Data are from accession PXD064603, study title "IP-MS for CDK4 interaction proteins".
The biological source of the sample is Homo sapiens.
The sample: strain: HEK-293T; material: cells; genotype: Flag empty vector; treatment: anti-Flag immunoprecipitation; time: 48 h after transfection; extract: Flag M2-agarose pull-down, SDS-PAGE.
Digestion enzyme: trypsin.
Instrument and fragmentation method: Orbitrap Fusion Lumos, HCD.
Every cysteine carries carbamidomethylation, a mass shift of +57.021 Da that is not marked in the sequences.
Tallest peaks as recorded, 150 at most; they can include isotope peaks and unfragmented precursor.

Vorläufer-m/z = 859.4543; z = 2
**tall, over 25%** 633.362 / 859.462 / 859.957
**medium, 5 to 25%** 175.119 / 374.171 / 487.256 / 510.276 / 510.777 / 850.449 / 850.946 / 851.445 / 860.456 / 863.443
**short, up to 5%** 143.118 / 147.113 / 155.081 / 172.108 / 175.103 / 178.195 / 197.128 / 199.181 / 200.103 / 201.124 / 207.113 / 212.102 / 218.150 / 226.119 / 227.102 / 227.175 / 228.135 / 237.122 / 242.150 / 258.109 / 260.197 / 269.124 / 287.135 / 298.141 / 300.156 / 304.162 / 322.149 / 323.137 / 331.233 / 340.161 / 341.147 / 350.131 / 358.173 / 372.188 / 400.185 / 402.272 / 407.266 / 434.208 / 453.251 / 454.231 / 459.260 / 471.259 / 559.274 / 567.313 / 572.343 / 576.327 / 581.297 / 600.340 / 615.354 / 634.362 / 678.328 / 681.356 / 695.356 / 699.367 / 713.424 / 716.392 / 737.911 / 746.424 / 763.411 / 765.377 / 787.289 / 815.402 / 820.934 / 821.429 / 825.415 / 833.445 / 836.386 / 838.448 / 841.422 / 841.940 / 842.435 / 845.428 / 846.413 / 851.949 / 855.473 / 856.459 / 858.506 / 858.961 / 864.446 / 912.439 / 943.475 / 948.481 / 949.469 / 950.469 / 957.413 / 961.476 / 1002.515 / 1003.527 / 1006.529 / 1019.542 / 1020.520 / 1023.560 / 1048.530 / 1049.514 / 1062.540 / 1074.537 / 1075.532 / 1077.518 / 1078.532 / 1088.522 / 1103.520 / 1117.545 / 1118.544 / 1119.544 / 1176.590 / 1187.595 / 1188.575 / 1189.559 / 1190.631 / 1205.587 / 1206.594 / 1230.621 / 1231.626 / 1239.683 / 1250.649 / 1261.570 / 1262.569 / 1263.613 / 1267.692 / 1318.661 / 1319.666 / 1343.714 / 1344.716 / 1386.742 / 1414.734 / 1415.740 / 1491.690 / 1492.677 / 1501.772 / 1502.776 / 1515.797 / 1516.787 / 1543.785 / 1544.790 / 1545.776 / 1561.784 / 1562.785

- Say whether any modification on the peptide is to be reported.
  None.

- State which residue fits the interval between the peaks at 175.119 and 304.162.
  For a gap of 129.043, the match is glutamate (E), with residue mass 129.043.

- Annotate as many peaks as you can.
  y1 +R at 175.119 | y2 +E at 304.162 | y5 +PFF at 695.356 | y7 +PA at 863.443 | y8 +R at 1019.542 | y8 2+ at 510.276 | y12 2+ at 716.392 | b2 +QA at 200.103 | b3 +S at 287.135 | b4 +A at 358.173 | b5 +L at 471.259 | b7 +ID at 699.367 | b8 +R at 855.473 | b10 +PA at 1023.560 | b12 +PF at 1267.692 | b13 +F at 1414.734 | b14 +E at 1543.785 | y3-NH3 at 434.208 | y5-NH3 at 678.328 | y7-H2O at 845.428 | y7-NH3 at 846.413 | y8-NH3 at 1002.515 | y9-NH3 at 1117.545 | y9-NH3 2+ at 559.274 | y10-NH3 at 1230.621 | y11-NH3 at 1343.714 | y13-NH3 at 1501.772 | b3-H2O at 269.124 | b4-H2O at 340.161 | b4-NH3 at 341.147 | b5-H2O at 453.251 | b5-NH3 at 454.231 | b6-NH3 at 567.313 | b7-H2O at 681.356 | b8-NH3 at 838.448 | b10-NH3 at 1006.529 | b12-NH3 at 1250.649 | a2 at 172.108 | a12 at 1239.683 | a14 at 1515.797 | precursor-H2O 2+ at 850.449 | precursor-NH3 2+ at 850.946 | precursor 2+ at 859.462 | internal-LI-CO at 199.181 | internal-LI at 227.175 | y8 2+ M+1 at 510.777 | precursor-NH3 2+ M+1 at 851.445 | precursor-NH3 2+ M+2 at 851.949 | precursor 2+ M+1 at 859.957 | precursor 2+ M+2 at 860.456 | y7 M+1 at 864.446 | y8-NH3 M+1 at 1003.527 | y9-NH3 M+1 at 1118.544 | y9-NH3 M+2 at 1119.544 | y10-NH3 M+1 at 1231.626 | y11-NH3 M+1 at 1344.716 | b13 M+1 at 1415.740 | y13-NH3 M+1 at 1502.776 | b14 M+1 at 1544.790

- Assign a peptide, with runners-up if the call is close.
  {"QASALIDRPAPFFER": 0.99}

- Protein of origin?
  Band 4.1-like protein 1 (EPB41L1, Q9H4G0), residues 405 to 419.